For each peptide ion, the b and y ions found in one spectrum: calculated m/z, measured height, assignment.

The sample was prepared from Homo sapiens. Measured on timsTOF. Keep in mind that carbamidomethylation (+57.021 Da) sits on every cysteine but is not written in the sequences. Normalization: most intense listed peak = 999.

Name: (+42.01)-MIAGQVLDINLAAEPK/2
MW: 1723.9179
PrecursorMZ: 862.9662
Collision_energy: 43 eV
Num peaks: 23
244.166 440 y2
287.142 813 b2
358.180 341 b3
373.208 230 y3
415.201 285 b4
444.245 267 y4
515.282 677 y5
543.260 546 b5
628.366 478 y6
642.328 813 b6
742.409 620 y7
755.412 298 b7
855.493 614 y8
870.439 416 b8
970.520 999 y9
983.523 819 b9
1083.604 360 y10
1097.566 236 b10
1182.673 608 y11
1210.650 310 b11
1310.731 298 y12
1367.753 552 y13
1438.790 180 y14

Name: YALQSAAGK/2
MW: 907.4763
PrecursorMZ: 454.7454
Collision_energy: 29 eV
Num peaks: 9
204.134 318 y2
275.171 141 y3
346.208 222 y4
433.241 999 y5
476.250 200 b4
561.299 430 y6
674.383 797 y7
745.420 563 y8
762.378 135 b8

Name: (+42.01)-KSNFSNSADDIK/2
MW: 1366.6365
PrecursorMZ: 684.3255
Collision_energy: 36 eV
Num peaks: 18
258.145 651 b2
260.197 798 y2
372.188 706 b3
375.224 825 y3
490.251 284 y4
519.256 495 b4
606.288 999 b5
648.320 907 y6
762.363 422 y7
807.363 348 b7
849.395 394 y8
878.400 550 b8
993.427 715 b9
996.463 339 y9
1108.454 385 b10
1110.506 440 y10
1197.538 321 y11
1221.538 825 b11

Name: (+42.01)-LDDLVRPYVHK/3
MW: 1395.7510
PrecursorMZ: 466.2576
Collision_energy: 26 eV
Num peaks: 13
284.172 264 y2
383.240 154 y3
386.156 512 b3
449.767 475 y7++
506.309 313 y8++
507.766 552 b8++
563.822 999 y9++
621.336 374 y10++
625.830 390 b10++
643.356 199 y5
754.409 406 b6
1014.525 195 b8
1113.594 219 b9

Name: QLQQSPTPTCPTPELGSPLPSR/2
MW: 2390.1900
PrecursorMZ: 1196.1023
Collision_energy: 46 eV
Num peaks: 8
359.204 381 y3
498.267 458 b4
569.341 999 y5
585.299 267 b5
682.352 328 b6
713.394 938 y7
880.452 366 b8
1436.684 412 b13

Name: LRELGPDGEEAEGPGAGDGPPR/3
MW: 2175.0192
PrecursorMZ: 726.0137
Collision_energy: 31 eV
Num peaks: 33
270.192 636 b2
272.172 588 y2
369.224 277 y3
412.206 588 y9++
426.246 488 y4
440.717 511 y10++
484.246 488 b9++
505.239 531 y11++
512.319 330 b4
541.273 526 y5
548.767 640 b10++
569.341 320 b5
584.286 540 b11++
598.294 511 y6
648.807 679 b12++
666.393 277 b6
669.331 229 y7
677.318 999 b13++
698.310 205 y15++
726.353 579 y8
754.355 282 b15++
781.420 359 b7
789.873 306 b16++
823.406 702 y9
875.898 569 b18++
880.427 425 y10
953.924 163 y20++
967.484 148 b9
1009.470 401 y11
1096.527 411 b10
1167.564 401 b11
1296.607 325 b12
1353.628 129 b13

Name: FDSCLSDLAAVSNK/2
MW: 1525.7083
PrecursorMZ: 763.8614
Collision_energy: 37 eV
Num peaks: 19
263.103 971 b2
348.188 479 y3
350.135 465 b3
447.256 215 y4
510.165 187 b4
518.293 229 y5
589.330 506 y6
623.249 825 b5
702.414 451 y7
710.281 319 b6
817.441 715 y8
825.308 250 b7
904.473 999 y9
1009.430 284 b9
1017.557 375 y10
1080.467 333 b10
1177.588 389 y11
1179.535 305 b11
1264.620 236 y12

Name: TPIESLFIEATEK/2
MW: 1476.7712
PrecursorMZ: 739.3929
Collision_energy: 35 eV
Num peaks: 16
276.155 516 y2
312.192 511 b3
377.203 249 y3
441.234 401 b4
448.240 521 y4
528.266 387 b5
577.283 368 y5
641.350 440 b6
690.367 163 y6
788.419 330 b7
837.435 999 y7
950.519 387 y8
1030.546 186 b9
1037.551 368 y9
1166.594 492 y10
1279.678 320 y11

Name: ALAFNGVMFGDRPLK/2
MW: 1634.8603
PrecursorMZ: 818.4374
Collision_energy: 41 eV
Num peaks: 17
357.250 999 y3
513.351 247 y4
517.277 302 b5
574.298 218 b6
628.378 381 y5
673.367 391 b7
685.399 460 y6
804.407 361 b8
832.468 297 y7
963.508 153 y8
1062.576 208 y9
1119.598 311 y10
1233.641 247 y11
1279.625 158 b12
1380.709 297 y12
1451.746 163 y13
1489.762 213 b14

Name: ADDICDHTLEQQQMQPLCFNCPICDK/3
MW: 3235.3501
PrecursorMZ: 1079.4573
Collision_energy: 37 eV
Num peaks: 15
422.170 541 y3
632.307 286 y5
712.312 999 y11++
777.828 475 b13++
792.338 207 y6
841.862 537 y13++
907.378 312 b15++
1012.446 348 b17++
1053.449 414 y8
1092.461 269 b18++
1170.473 154 b10
1213.480 343 y9
1274.066 229 y20++
1303.032 172 b21++
1426.590 304 b12

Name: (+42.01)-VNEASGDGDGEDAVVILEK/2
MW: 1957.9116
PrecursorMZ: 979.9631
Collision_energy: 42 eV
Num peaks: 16
276.155 385 y2
385.172 999 b3
389.239 642 y3
456.209 663 b4
502.324 749 y4
543.241 421 b5
600.262 585 b6
601.392 549 y5
715.289 485 b7
772.311 442 b8
1072.589 485 y10
1187.615 392 y11
1259.466 300 b13
1416.685 421 y14
1503.717 257 y15
1683.771 193 b17

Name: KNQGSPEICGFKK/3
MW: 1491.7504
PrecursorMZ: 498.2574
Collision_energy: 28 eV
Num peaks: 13
371.204 616 b3
479.298 727 y4
489.758 599 y8++
515.257 727 b5
533.273 999 y9++
639.328 863 y5
741.353 543 b7
752.412 408 y6
854.437 352 b8
881.455 583 y7
978.508 488 y8
1071.489 368 b10
1122.561 360 y10

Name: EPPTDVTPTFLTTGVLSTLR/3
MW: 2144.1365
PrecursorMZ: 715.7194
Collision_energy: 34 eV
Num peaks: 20
389.251 660 y3
474.280 177 y9++
476.283 619 y4
589.367 999 y5
639.298 157 b6
688.435 565 y6
703.406 221 y13++
740.346 216 b7
745.457 257 y7
753.930 380 y14++
846.504 154 y8
938.447 334 b9
947.552 231 y9
1060.636 198 y10
1085.515 275 b10
1198.599 159 b11
1207.704 95 y11
1299.647 82 b12
1400.694 190 b13
1405.805 159 y13

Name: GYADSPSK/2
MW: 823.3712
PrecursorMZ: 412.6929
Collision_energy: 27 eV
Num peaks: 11
221.092 25 b2
234.145 34 y2
292.129 6 b3
331.198 248 y3
407.156 15 b4
418.230 290 y4
494.188 6 b5
533.257 248 y5
591.241 7 b6
604.294 999 y6
767.357 12 y7